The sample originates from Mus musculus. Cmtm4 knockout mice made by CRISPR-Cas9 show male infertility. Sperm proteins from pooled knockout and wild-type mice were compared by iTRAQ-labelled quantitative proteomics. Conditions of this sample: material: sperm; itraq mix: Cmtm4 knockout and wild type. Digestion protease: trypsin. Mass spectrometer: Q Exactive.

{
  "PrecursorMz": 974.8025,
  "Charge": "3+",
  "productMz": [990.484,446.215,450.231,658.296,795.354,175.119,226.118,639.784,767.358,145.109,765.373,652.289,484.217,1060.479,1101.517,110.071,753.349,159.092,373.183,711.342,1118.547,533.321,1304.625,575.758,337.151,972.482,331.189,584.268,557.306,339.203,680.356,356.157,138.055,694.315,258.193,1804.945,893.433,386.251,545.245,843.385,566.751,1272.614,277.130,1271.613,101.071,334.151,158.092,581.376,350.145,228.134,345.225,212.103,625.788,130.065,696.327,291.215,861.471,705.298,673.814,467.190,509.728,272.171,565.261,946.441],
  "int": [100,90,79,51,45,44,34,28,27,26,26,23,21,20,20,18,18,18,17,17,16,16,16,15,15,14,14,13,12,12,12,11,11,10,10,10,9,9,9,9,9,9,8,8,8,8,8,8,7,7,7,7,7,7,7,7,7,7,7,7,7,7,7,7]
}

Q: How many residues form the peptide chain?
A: 24 residues long.

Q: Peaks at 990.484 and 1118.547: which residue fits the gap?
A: The gap equals 128.063 and corresponds to glutamine (Q), which has a residue mass of 128.059.

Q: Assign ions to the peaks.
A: y1 +R = 175.12; y4 +SST = 450.23; y5 +D = 565.26; y6 +S = 652.29; y7 +L = 765.37; y8 +Q = 893.43; y9 +P = 990.48; y10 +Q = 1118.55; y11 +W = 1304.63; b1 +[+144.1021]-W = 331.19; b2 +D = 446.22; b4 +PD = 658.30; b5 +H = 795.35; b9 2+ = 575.76; b10 2+ +Q = 639.78; b11 2+ +L = 696.33; b12 2+ +N = 753.35; y1-NH3 = 158.09; y9-H2O = 972.48; y10-NH3 = 1101.52; b8-H2O 2+ = 509.73; b9-H2O 2+ = 566.75; a5 = 767.36; QP internal = 226.12; LN internal = 228.13; PQL internal = 339.20; PDH internal = 350.15; PGSN internal = 356.16; PGSNQ internal = 484.22; imm Q = 101.07; imm H = 110.07; imm W = 159.09; tag ion = 145.11

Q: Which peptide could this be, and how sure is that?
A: [+144.1021]-WDPDHPGSNQLNLWQPQLSDSSTR
Conf.: 99%

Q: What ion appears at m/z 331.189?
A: The ion observed at m/z 331.189 is b1. It represents the first residue (W), charge 1+.

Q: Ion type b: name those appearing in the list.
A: b1, b2, b4, b5, b9, b10, b11 and b12.